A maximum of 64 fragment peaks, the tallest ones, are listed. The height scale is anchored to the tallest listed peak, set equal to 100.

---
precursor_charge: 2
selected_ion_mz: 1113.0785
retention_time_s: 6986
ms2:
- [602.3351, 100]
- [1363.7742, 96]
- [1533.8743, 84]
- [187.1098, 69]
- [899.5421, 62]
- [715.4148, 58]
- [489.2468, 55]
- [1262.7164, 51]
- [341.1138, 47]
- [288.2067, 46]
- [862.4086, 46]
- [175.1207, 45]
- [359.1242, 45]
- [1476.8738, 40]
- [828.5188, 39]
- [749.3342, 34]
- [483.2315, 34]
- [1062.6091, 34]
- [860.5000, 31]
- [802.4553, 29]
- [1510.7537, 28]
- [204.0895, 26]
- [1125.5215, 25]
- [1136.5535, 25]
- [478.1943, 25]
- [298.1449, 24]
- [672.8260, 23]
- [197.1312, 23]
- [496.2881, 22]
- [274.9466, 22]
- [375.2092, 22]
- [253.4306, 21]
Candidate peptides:
* ENDFK[Carboxymethyl]GLTSLYALILNNNK (confidence 0.75)
* another sequence or form (confidence 0.25)
Peak assignments: 341.11 b3-H2O; 359.12 b3; 375.21 y3; 489.25 y4; 602.34 y5; 715.41 y6; 828.52 y7; 860.50 y15++; 862.41 b7; 899.54 y8; 1062.61 y9; 1262.72 y11; 1363.77 y12; 1476.87 y13; 1510.75 b13; 1533.87 y14

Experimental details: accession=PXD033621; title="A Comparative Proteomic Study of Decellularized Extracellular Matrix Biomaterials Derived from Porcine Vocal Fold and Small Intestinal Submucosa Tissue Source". Sample species: Sus scrofa. The study compares the proteomes of decellularized extracellular matrix (dECM) biomaterials from two porcine tissue sources. Native vocal fold tissue, vocal fold dECM, and a commercial small intestinal submucosa dECM were each analysed in six runs. Recorded for this sample: material: small intestinal submucosa; treatment: decellularized (commercial). Proteins were subjected to digestion with trypsin. Mass spectrometer used: Orbitrap Fusion.